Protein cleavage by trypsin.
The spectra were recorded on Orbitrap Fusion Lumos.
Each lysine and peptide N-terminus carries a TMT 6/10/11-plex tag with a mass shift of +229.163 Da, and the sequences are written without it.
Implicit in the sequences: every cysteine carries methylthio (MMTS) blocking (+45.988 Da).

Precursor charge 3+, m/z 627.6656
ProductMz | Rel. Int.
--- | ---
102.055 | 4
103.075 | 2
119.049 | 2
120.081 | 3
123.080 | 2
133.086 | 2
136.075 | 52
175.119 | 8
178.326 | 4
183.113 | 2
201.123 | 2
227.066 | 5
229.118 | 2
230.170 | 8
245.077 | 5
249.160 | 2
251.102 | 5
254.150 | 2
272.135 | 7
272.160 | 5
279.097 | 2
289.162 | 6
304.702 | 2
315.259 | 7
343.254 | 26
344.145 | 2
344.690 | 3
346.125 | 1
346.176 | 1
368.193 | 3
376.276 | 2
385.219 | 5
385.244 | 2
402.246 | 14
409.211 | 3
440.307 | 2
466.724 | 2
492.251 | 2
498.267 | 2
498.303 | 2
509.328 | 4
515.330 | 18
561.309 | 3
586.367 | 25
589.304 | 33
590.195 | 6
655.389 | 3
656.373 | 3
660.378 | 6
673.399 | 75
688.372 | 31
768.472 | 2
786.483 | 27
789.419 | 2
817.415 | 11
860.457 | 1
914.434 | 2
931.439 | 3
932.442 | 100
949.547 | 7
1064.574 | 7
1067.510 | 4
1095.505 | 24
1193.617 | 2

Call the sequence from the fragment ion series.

From precursor m/z 627.6656 and charge 3+, the neutral mass comes to 1879.975 Da.

The y series goes from the C-terminus, and its starting value is water plus a proton (19.018):
y1 175.119: +156.101 = R
y2 289.162: +114.043 = N
y3 402.246: +113.084 = L/I
y4 515.330: +113.084 = L/I
y5 586.367: +71.037 = A
y6 673.399: +87.032 = S
y7 786.483: +113.084 = L/I
y8 949.547: +163.064 = Y
y9 1064.574: +115.027 = D
y10 1193.617: +129.043 = E
Subtract the last y ion from the whole peptide (MH+): 687.37 = a gap, not read here

b ions, from the N-terminus, starting at a proton (1.007):
b1 343.254: +342.247 = L/I with the terminal +229.16
b2 440.307: +97.053 = P
b3 589.304: +148.997 = C(+45.99)
b4 688.372: +99.068 = V
b5 817.415: +129.043 = E
b6 932.442: +115.027 = D
b7 1095.505: +163.063 = Y

Match = LPCVEDYLSAILNR, mass (calc.) = 1879.974 Da. These steps cannot tell L from I.

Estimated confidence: 99%
Annotation:
175.119 → y1 +R
289.162 → y2 +N
402.246 → y3 +L
515.330 → y4 +I
586.367 → y5 +A
673.399 → y6 +S
786.483 → y7 +L
949.547 → y8 +Y
1064.574 → y9 +D
1193.617 → y10 +E
343.254 → b1 +L
440.307 → b2 +P
589.304 → b3 +C
688.372 → b4 +V
817.415 → b5 +E
932.442 → b6 +D
1095.505 → b7 +Y
272.135 → y2-NH3
385.219 → y3-NH3
498.303 → y4-NH3
655.389 → y6-H2O
656.373 → y6-NH3
768.472 → y7-H2O
914.434 → b6-H2O
315.259 → a1
561.309 → a3
660.378 → a4
789.419 → a5
1067.510 → a7
183.113 → internal LS-H2O
201.123 → internal LS
227.066 → internal ED-H2O
229.118 → internal VE
245.077 → internal ED
251.102 → internal DY-CO
254.150 → internal LSA-H2O
272.160 → internal LSA
279.097 → internal DY
344.145 → internal VED
346.125 → internal PCV
385.244 → internal LSAI
590.195 → internal PCVED
102.055 → imm E
136.075 → imm Y
230.170 → whole tag